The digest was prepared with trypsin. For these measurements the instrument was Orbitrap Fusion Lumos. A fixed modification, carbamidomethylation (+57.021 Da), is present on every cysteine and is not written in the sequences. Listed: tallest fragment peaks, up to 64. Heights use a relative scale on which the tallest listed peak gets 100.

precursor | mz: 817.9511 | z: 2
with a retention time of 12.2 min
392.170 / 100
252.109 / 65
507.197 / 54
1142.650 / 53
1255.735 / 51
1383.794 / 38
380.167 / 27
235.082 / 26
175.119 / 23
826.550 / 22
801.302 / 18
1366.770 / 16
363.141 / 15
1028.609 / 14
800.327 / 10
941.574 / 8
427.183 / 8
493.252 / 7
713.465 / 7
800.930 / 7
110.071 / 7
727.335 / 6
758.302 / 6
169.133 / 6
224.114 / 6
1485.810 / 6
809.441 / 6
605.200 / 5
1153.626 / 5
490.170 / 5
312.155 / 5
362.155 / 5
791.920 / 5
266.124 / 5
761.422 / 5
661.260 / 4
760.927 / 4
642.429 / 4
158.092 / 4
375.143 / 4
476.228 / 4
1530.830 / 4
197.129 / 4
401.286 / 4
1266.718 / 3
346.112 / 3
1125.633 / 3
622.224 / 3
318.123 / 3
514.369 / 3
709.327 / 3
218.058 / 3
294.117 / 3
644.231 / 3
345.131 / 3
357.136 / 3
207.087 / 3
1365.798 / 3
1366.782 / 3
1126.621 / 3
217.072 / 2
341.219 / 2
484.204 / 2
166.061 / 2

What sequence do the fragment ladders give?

The precursor ion at m/z 817.9511 carries charge 2+, so its neutral mass is 1633.888 Da.

y series from the C-terminal end, starting value H2O + H+ (19.018):
y1 175.119: +156.101 = R
y3 401.286: +226.167 = tentatively L/I + L/I
y4 514.369: +113.083 = L/I
y5 642.429: +128.060 = Q
y6 713.465: +71.036 = A
y7 826.550: +113.085 = L/I
y8 941.574: +115.024 = D
y9 1028.609: +87.035 = S
y10 1142.650: +114.041 = N
y11 1255.735: +113.085 = L/I
y12 1383.794: +128.059 = Q
Spacing between the final y ion and MH+: 251.10 = a gap that may be H + N (this step gives no order)

b series, read from the N-terminus, beginning at a proton (1.007):
b2 252.109: +251.102 = a gap that may be H + N (this step gives no order)
b3 380.167: +128.058 = Q
b4 493.252: +113.085 = L/I

From these steps alone: [gap 251.102]QLNSDLAQL[gap 226.167]R. L stands for leucine or isoleucine, which have the same mass.

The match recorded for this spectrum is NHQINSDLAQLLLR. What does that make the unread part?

NH accounts for the 251.102 gap (calc. 251.102).
LL accounts for the 226.167 gap (calc. 226.168).
Whole peptide: calculated 1633.890 Da, measured 1633.888.

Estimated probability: 99%
Annotation: {"immonium H": 110.071, "y(1)-NH3": 158.092, "y(1)": 175.119, "a(2)": 224.114, "b(2)-NH3": 235.082, "b(2)": 252.109, "int(HQ)": 266.124, "b(3)-H2O": 362.155, "b(3)-NH3": 363.141, "b(3)": 380.167, "y(3)": 401.286, "b(4)-NH3": 476.228, "b(4)": 493.252, "y(4)": 514.369, "y(5)": 642.429, "y(6)": 713.465, "y(13)^2+": 760.927, "prec-NH3^2+": 809.441, "y(7)": 826.550, "y(8)": 941.574, "y(9)": 1028.609, "y(10)-NH3": 1125.633, "y(10)": 1142.650, "y(11)": 1255.735, "y(12)-NH3": 1366.770, "y(12)": 1383.794}